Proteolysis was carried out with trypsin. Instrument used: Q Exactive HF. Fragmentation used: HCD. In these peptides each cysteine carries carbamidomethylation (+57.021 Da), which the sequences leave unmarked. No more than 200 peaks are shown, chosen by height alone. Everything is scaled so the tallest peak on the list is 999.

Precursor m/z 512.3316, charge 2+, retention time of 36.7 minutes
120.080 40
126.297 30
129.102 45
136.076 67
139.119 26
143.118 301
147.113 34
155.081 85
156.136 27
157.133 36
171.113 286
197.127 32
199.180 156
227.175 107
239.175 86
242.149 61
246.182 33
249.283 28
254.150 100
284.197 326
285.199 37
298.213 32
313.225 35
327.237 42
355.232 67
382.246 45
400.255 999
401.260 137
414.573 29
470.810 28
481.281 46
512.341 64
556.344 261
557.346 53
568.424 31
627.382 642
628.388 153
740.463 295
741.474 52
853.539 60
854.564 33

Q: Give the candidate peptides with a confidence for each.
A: GILLAGVPGVK
Assignment confidence: 99%

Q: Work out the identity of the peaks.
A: 129.102 y1-H2O | 143.118 a2 | 147.113 y1 | 155.081 int PG | 171.113 b2 | 197.127 int VP | 199.180 int IL-CO | 227.175 int IL | 242.149 int LAG | 246.182 y2 | 254.150 int GVP | 284.197 b3 | 285.199 b3 13C | 298.213 int LLA | 355.232 int LLAG | 382.246 y4-H2O | 400.255 y4 | 401.260 y4 13C | 556.344 y6 | 557.346 y6 13C | 627.382 y7 | 628.388 y7 13C | 740.463 y8

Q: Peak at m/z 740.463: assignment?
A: The ion y8 accounts for m/z 740.463: the last 8 residues (LAGVPGVK), charge 1+.